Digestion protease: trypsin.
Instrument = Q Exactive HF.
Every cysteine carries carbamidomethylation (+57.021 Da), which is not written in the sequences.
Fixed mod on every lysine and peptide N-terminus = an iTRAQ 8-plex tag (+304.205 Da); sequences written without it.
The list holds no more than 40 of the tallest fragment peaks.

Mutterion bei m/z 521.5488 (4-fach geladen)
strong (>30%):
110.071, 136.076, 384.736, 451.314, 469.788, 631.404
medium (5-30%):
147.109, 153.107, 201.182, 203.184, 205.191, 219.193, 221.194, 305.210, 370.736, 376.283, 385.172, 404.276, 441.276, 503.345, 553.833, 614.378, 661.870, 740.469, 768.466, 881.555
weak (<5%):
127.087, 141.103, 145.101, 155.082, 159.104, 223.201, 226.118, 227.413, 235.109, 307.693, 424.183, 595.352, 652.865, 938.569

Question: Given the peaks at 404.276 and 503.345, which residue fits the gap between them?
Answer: The peaks are 99.069 apart, matching valine (V) with residue mass 99.068.

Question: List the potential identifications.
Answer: VVQHLGPATDFYK
Reliability: almost certain, 99%

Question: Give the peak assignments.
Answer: [(110.071, "imm. H"), (127.087, "int GP-CO"), (136.076, "imm. Y"), (155.082, "int GP"), (226.118, "int GPA"), (305.210, "cleaved tag"), (307.693, "y2^2+"), (376.283, "a1"), (384.736, "b4^2+"), (385.172, "int PATD"), (404.276, "b1"), (441.276, "b5^2+"), (451.314, "y1"), (469.788, "b6^2+"), (503.345, "b2"), (553.833, "b8^2+"), (595.352, "b9-H2O^2+"), (614.378, "y2"), (631.404, "b3"), (652.865, "b10-H2O^2+"), (661.870, "b10^2+"), (740.469, "a4"), (768.466, "b4"), (881.555, "b5"), (938.569, "b6")]

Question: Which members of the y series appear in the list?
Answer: y1 and y2.

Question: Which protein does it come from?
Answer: SEC24 homolog B, COPII coat complex component (SEC24B, A0A452F4C0), residues 830 to 842; it is shared, with other genes numbering 5.